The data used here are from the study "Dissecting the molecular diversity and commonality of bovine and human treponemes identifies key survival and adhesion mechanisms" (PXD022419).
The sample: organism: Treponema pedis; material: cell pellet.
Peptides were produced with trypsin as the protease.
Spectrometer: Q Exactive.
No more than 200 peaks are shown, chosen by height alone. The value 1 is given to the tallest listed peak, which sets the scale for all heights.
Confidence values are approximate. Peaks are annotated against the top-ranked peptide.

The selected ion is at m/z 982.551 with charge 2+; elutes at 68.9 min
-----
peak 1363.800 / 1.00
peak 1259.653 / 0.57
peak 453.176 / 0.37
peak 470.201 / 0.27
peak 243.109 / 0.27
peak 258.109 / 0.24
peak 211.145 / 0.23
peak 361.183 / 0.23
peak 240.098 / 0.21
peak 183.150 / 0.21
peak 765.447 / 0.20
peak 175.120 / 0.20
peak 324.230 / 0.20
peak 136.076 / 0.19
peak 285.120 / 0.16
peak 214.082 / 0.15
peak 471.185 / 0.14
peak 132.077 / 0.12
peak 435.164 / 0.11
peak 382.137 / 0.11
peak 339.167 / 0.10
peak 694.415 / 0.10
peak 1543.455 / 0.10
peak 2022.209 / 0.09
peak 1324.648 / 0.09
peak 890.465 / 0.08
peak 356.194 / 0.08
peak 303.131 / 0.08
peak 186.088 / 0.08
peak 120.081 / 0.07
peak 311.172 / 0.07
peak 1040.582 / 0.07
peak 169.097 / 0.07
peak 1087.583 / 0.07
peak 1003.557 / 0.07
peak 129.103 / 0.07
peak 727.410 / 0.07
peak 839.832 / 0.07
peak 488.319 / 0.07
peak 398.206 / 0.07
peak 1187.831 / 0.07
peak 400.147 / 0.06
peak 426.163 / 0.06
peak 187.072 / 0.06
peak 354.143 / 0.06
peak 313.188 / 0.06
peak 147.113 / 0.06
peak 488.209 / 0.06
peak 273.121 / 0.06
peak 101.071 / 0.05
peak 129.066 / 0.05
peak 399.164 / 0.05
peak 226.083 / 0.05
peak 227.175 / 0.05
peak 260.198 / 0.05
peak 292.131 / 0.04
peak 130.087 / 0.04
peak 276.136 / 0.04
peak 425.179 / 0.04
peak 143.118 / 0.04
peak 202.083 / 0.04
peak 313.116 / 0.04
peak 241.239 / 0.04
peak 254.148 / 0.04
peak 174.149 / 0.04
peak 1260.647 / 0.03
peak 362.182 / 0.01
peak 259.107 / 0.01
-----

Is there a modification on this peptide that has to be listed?
No, there is none to report.

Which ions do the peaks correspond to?
y1 +K (147.11), y2 +I (260.20), y6 (694.42), y7 +A (765.45), y9 +FQ (1040.58), y12 +PIL (1363.80), b2 +AN (186.09), b3 +S (273.12), b6 +GSA (488.21), y1-H2O (129.10), y1-NH3 (130.09), b4-NH3 (313.12), b5-H2O (399.16), b5-NH3 (400.15), b6-H2O (470.20), b6-NH3 (471.19), int. AGY (292.13), int. SGSA (303.13), int. IPI (324.23), Imm-Q (101.07), Imm-F (120.08), Imm-Y (136.08)

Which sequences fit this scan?
ANSGSAIPILFQAGYLTIK
Assignment confidence: 0.98